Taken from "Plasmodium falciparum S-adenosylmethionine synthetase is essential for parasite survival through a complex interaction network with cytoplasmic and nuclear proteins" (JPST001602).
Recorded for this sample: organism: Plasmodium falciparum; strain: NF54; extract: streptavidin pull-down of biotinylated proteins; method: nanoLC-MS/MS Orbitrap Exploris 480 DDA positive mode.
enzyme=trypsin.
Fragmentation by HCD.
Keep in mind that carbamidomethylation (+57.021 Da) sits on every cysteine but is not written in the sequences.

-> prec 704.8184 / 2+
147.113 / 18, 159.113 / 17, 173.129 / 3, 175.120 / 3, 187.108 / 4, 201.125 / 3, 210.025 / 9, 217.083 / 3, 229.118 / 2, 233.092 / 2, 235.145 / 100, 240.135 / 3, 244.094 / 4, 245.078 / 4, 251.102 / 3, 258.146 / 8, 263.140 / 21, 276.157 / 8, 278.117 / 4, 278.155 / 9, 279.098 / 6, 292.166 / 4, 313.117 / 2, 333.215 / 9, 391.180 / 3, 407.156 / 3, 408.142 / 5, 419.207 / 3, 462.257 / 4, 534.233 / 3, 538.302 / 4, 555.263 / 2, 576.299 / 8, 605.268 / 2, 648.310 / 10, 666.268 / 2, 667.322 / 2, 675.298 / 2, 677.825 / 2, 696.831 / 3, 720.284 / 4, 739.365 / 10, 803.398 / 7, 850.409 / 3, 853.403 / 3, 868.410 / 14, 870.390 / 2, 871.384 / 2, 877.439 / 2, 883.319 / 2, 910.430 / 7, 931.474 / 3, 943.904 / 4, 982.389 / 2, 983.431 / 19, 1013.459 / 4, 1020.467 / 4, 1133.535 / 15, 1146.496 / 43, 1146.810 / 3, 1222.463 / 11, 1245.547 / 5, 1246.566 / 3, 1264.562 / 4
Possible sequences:
1. YVYDEYNESVK, probability 99%
Chemical formula: C64H89N13O23; Calculated monoisotopic mass: 1407.6194 Da; Precursor error: +2.0 ppm; Neutral mass: 1407.622 Da; Residues the ladder does not order: Y1-V2, S9-V10
Matched peaks: 147.11 = y1+ | 333.22 = y3+ | 462.26 = y4+ | 576.30 = y5+ | 739.37 = y6+ | 868.41 = y7+ | 983.43 = y8+ | 1146.50 = y9+ | 263.14 = b2+ | 235.15 = a2+ | 159.11 = SV-CO internal | 187.11 = SV internal | 217.08 = ES internal | 244.09 = NE internal | 245.08 = DE internal | 251.10 = YD-CO internal | 279.10 = YD internal | 407.16 = EYN internal | 408.14 = YDE internal